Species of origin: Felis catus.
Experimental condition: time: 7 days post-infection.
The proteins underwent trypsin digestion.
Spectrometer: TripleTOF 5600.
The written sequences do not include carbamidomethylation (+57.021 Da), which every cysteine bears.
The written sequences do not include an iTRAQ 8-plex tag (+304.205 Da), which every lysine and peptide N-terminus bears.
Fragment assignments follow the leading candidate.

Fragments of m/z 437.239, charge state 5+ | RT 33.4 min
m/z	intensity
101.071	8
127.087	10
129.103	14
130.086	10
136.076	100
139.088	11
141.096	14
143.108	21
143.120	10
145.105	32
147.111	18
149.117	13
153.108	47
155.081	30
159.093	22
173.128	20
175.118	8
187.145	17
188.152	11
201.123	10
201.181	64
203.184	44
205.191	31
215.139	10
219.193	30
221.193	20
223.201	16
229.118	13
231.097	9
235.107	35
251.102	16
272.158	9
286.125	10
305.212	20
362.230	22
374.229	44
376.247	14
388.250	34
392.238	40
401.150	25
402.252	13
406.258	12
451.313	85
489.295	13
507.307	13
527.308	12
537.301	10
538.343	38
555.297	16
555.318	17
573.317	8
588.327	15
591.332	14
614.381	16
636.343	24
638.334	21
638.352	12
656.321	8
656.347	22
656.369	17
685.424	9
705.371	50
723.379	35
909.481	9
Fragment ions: y(1) +K (451.31) | y(2) +Y (614.38) | b(1) +S (392.24) | b(2) +Y (555.32) | b(3) +T (656.35) | b(2)-H2O (537.30) | b(3)-H2O (638.35) | b(6)-H2O (909.48) | a(2) (527.31) | int. ITG (272.16) | immonium Q (101.07) | immonium Y (136.08) | cleaved tag (305.21)
Likeliest peptide: SYTITGLQPGMDYK (confidence 0.90)
Chemical formula: C84[13C]14H156N22[15N]2O29S
Share of listed intensity explained: 25%
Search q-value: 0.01
Source protein: Fibronectin (FN1, A0ABI7ZUC0)
Protein positions: 1958-1971
Taxon: Felis catus
Observed mass: 2181.159 Da
Stretches of unproven order: I4-D12